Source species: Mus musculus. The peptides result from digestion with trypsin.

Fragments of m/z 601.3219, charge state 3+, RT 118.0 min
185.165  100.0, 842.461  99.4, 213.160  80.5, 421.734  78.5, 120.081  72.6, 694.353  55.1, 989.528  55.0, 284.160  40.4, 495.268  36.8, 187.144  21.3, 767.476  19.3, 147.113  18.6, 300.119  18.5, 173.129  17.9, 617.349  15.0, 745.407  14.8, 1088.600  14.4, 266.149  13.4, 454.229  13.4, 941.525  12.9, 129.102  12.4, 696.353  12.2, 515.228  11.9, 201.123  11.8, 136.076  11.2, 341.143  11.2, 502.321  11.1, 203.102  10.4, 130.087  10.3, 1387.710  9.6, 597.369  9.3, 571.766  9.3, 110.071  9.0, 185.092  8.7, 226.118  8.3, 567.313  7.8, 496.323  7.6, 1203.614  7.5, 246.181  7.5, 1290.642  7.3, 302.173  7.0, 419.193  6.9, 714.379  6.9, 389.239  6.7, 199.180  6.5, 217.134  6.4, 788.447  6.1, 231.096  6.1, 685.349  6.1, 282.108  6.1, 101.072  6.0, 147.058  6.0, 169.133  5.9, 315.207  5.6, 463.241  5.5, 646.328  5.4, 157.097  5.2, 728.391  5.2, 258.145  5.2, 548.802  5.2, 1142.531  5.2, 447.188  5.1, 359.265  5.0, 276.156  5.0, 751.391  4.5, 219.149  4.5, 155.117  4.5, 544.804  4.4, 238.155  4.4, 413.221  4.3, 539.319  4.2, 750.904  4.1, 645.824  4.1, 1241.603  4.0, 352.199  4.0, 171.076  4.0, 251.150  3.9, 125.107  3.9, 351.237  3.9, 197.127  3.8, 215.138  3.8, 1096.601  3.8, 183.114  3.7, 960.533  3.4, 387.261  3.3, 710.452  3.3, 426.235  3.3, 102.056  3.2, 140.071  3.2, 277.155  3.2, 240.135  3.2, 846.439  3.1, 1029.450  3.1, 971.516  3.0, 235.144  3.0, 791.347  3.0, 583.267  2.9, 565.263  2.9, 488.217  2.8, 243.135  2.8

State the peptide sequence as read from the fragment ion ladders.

Charge 3+ and m/z 601.3219 put the neutral mass of the precursor at 1800.944 Da.

Starting from water plus a proton (19.018), the y series reads from the C-terminus:
y1 147.113: +128.095 = K
y2 246.181: +99.068 = V
y3 359.265: +113.084 = L/I
y4 496.323: +137.058 = H
y5 597.369: +101.046 = T
y6 710.452: +113.083 = L/I
y7 767.476: +57.024 = G
y(n) 941.525: +174.049 = a gap consistent with S + S
y(n) 1088.600: +147.075 = F
y(n) 1203.614: +115.014 = D
y(n) 1290.642: +87.028 = S
y(n) 1387.710: +97.068 = P
Delta (MH+ - last y): 414.24 = residues left unassigned

b-ion series, N-terminus onward, starting at 1.007 (a proton):
b2 201.123: +200.116 = a gap that may be L/I + S, or T + V (this step gives no order)
b3 302.173: +101.050 = T
b(n) 714.379: +412.206 = residues left unassigned

Joining the ladders at b 302.173 and y 1387.710: 113.08 = L/I

What the steps support is <gap 200.116>TLPSDF<gap 174.049>GLTHLVK; they leave the rest open. Mass does not tell L from I, so L stands for either.

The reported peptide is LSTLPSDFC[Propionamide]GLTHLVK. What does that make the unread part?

- LS: calculated 200.116, observed 200.116
- C[Propionamide]: calculated 174.046, observed 174.049
Calculated mass 1800.944 Da; observed 1800.944 Da.

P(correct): 90%
Peak identities:
110.071	immonium H
120.081	immonium F
129.102	y1-18
130.087	y1-17
147.113	y1
173.129	a2
183.114	b2-18
201.123	b2
246.181	y2
282.108	int(PSD-18)
284.160	b3-18
300.119	int(PSD)
302.173	b3
352.199	int(LTH)
359.265	y3
447.188	int(PSDF)
496.323	y4
544.804	y9^2
597.369	y5
645.824	y11^2
646.328	y11^2 13C
685.349	y12-18^2
694.353	y12^2
696.353	b7-18
710.452	y6
714.379	b7
750.904	y13^2
767.476	y7
941.525	y8
1088.600	y9
1203.614	y10
1290.642	y11
1387.710	y12